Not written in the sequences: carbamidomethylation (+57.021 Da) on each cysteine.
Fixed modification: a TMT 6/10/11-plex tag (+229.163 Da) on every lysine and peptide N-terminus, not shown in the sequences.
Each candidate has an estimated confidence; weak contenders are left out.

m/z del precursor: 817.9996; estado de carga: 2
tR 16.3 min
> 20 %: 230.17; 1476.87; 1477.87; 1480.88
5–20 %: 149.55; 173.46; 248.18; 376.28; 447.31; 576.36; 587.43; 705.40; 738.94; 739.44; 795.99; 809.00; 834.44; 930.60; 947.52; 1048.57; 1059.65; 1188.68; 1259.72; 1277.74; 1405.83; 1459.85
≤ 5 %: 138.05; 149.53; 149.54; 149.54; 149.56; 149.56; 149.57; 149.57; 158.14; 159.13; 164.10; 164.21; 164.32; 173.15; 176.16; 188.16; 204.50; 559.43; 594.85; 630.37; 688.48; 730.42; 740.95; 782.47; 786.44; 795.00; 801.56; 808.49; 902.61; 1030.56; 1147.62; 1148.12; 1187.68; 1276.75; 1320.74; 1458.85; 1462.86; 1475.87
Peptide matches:
#1 KTLEEEAK (very high)
Modified residues: only the fixed ones
Elemental formula: C64[13C]12H130N13[15N]3O22
Theoretical neutral mass: 1633.9859 Da
Matched intensity: 35%
Cleavages seen: 7 of 7
Taxon: Homo sapiens
Residues whose order the peaks leave open: none
Fragment assignments: 230.17 tag ion, 376.28 y1, 447.31 y2, 559.43 a1, 576.36 y3, 587.43 b1, 594.85 b6^2+, 630.37 b7^2+, 688.48 b2, 705.40 y4, 801.56 b3, 809.00 prec-H2O^2+, 834.44 y5, 902.61 a4, 930.60 b4, 947.52 y6, 1030.56 y7-H2O, 1048.57 y7, 1059.65 b5, 1188.68 b6, 1259.72 b7

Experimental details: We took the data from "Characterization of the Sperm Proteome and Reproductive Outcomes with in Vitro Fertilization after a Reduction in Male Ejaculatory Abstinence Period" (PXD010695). The sample was obtained from Homo sapiens. Digestion enzyme: trypsin. MS2 spectra: HCD, acquired on Orbitrap Fusion.